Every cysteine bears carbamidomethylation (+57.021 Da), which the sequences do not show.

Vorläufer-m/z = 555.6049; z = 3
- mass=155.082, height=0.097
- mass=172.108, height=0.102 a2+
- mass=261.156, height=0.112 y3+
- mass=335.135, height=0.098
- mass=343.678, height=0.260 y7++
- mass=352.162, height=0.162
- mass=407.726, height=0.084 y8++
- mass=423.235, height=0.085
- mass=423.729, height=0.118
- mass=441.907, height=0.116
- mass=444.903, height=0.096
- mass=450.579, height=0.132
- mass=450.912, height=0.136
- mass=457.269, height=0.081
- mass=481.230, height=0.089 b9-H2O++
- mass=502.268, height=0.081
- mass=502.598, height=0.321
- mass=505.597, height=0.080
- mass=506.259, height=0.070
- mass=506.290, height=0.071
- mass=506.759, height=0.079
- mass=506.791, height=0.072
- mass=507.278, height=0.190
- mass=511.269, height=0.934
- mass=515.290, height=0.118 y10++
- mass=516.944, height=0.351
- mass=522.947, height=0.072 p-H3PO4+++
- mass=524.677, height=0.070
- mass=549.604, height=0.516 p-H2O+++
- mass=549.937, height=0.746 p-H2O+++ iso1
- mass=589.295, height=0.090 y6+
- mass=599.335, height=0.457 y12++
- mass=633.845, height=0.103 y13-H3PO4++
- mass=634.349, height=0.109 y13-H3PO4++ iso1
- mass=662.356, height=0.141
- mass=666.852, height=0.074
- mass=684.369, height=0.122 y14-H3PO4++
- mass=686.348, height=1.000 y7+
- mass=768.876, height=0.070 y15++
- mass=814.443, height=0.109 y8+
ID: QATS[Phospho]PASKKPAQEGGK (probable)
Formula: C66H114N21O27P | Monoisotopic mass: 1663.7931 Da | Precursor mass error: -0.1 ppm

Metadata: The study covers Saccharomyces cerevisiae and Homo sapiens. Conditions of this sample: extract: phosphopeptides (Fe(III)-IMAC enrichment). Source instrument: Orbitrap Fusion Lumos.